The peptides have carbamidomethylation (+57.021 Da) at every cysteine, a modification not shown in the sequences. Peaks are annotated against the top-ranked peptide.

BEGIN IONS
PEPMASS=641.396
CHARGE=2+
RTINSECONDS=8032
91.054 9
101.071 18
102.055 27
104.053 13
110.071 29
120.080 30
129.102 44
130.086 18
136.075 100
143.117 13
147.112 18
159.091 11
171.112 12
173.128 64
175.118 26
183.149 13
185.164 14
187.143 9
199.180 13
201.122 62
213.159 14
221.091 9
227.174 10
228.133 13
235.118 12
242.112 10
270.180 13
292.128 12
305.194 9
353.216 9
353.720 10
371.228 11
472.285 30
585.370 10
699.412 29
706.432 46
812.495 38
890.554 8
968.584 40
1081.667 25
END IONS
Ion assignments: 173.128 (a2); 175.118 (y1); 201.122 (b2); 270.180 (int(VLG)); 353.216 (b4-H2O); 371.228 (b4); 472.285 (y4); 585.370 (y5); 699.412 (y6); 812.495 (y7); 968.584 (y9); 1081.667 (y10)
Rank 1: TVLGVLNLPLSR
Confidence: 99%
PTMs: none; Share of listed intensity explained: 40%; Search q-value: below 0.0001; From protein: Extended synaptotagmin-3 (esyt3, A0A671W049); Position in protein: 681-692; Organism: Sparus aurata

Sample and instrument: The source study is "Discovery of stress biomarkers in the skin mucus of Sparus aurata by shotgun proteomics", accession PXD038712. The sample comes from Sparus aurata. Sample details: material: skin mucus; treatment: hypoxia. The peptides result from digestion with trypsin. Instrument for these spectra: Q Exactive.